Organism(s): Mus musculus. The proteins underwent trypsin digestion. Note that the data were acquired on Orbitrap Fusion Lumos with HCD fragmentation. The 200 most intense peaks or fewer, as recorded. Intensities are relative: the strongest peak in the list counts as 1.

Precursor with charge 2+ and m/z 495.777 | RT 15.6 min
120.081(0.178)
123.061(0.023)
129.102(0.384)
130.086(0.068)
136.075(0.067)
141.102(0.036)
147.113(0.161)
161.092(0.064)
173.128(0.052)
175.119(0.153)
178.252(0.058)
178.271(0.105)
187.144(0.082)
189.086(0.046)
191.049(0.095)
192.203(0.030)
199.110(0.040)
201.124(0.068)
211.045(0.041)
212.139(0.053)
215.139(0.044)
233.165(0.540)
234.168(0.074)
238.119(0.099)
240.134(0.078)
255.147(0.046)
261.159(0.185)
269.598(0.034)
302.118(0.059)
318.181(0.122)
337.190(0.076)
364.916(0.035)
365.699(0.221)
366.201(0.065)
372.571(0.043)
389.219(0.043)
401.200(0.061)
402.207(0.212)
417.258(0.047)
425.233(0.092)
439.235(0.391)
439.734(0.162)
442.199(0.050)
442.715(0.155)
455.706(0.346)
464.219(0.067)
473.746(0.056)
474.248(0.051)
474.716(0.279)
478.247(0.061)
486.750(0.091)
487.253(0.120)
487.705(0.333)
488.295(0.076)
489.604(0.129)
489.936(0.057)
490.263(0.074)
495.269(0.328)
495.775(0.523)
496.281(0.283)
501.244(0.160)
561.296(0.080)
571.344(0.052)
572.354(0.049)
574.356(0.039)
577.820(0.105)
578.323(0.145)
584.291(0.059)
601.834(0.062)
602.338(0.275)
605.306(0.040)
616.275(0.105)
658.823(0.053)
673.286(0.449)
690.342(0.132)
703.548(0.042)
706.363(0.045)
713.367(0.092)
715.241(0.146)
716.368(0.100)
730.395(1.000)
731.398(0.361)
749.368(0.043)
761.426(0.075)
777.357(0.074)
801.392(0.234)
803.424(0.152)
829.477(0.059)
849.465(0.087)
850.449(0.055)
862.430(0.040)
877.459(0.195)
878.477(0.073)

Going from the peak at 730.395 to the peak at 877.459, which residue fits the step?
The step is 147.064; phenylalanine (F) has residue mass 147.068 and matches it.

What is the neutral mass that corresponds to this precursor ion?
Taking the proton mass 1.00728 off the m/z and then multiplying by 2 gives 989.539 Da.

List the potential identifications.
1. LFGANANRK	0.99

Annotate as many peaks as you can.
120.081 immonium F; 129.102 y1-H2O; 130.086 y1-NH3; 147.113 y1; 233.165 a2; 234.168 a2 iso1; 261.159 b2; 318.181 b3; 337.190 y6^2; 365.699 y7^2; 366.201 y7^2 iso1; 389.219 b4; 417.258 y3; 439.235 y8^2; 439.734 y8^2 iso1; 488.295 y4; 495.775 precursor^2; 602.338 y5; 713.367 y7-NH3; 730.395 y7; 731.398 y7 iso1; 877.459 y8

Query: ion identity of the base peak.
m/z 730.395 is identified as y7, representing the last 7 residues (GANANRK), charge 1+.

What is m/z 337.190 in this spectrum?
The signal at m/z 337.190 is annotated y6^2: the last 6 residues (ANANRK), charge 2+.

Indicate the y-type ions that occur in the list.
y1, y3, y4, y5, y6, y7 and y8.

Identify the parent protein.
V-type proton ATPase subunit E 1 (Atp6v1e1, P50518), residues 215 to 223.